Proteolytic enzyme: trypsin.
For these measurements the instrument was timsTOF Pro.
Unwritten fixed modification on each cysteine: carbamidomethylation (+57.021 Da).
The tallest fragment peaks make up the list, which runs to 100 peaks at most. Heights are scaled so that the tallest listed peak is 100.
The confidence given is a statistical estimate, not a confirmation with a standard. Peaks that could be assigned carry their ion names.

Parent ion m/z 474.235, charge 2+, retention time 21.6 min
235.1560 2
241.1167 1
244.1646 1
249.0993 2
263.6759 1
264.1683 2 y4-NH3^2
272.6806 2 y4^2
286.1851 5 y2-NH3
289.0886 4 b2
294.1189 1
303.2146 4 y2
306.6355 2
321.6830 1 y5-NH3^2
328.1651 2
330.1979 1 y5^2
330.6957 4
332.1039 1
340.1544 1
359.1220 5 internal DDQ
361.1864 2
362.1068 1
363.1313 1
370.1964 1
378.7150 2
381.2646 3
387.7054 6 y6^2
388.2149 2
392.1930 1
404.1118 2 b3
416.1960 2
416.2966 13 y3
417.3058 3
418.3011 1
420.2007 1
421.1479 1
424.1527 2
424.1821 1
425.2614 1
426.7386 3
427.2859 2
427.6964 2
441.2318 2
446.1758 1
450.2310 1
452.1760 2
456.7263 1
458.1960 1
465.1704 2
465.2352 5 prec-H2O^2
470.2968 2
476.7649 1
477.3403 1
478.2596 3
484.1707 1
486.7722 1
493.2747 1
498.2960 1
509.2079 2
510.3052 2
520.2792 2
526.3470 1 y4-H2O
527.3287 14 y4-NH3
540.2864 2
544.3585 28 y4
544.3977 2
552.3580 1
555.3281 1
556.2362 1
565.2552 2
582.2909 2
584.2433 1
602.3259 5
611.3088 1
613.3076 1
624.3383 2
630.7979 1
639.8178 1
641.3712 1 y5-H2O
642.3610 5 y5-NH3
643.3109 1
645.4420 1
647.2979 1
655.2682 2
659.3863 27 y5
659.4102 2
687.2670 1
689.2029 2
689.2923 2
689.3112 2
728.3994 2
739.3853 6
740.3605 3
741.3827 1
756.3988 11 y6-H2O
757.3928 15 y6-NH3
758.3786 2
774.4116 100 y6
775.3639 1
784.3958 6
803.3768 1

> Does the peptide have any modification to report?
Yes: acetylation on the N-terminus.

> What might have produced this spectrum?
[Acetyl]-MDDQLKR (98%)

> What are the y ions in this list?
y2, y3, y4, y5 and y6.